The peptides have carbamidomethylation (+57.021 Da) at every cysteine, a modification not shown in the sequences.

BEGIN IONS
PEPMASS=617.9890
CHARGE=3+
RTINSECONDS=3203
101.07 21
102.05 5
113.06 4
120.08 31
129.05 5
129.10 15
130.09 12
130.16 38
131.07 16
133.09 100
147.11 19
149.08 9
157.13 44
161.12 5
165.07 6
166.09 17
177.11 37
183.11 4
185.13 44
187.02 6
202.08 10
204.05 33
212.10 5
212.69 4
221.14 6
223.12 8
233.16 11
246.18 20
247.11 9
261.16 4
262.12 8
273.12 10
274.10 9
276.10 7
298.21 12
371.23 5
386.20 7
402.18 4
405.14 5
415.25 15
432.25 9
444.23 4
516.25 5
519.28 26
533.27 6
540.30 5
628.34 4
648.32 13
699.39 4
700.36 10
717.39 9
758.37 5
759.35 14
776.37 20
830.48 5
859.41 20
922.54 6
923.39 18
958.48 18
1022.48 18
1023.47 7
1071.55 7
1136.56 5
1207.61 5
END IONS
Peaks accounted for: y1 = 147.11, y2 = 246.18, y4 = 432.25, y5 = 519.28, y6 = 648.32, y7 = 776.37, y9 = 1022.48, b2 = 185.13, b3 = 298.21, b7 = 717.39, b8 = 830.48, y1-H2O = 129.10, y1-NH3 = 130.09, y7-H2O = 758.37, y7-NH3 = 759.35, y8-CH4SO = 859.41, y9-CH4SO = 958.48, b6-H2O = 628.34, b7-NH3 = 700.36, a2 = 157.13, int NSA = 273.12, int ESG = 274.10, int SAIV = 371.23, int NSAI = 386.20, int M[Oxidation]QE = 405.14, immonium Q = 101.07, immonium E = 102.05, immonium F = 120.08
Potential peptides:
- LALFNSAIVM[Oxidation]QESGEVK, probability 99%
Mods: oxidation on M10
Formula: C81H134N20O27S
Calculated mass: 1850.9448 Da
Intensity explained: 49%
Protein: Protein O-mannosyl-transferase TMTC3 (TMTC3, Q6ZXV5)
Location: 633-649
Organism: Homo sapiens
Precursor neutral mass: 1850.945 Da
Order not fixed by the main ion series: L1-A2, F4-A7, V9-M10, G14-E15

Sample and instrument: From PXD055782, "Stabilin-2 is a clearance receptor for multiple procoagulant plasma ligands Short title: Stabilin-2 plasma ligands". Species of origin: Homo sapiens. Conditions of this sample: material: cultured cells incubated with human plasma; treatment: human plasma and biotin (TurboID proximity labeling); extract: streptavidin pull-down of biotinylated proteins. Protease: trypsin. Instrument used: Q Exactive. Fragmentation used: HCD.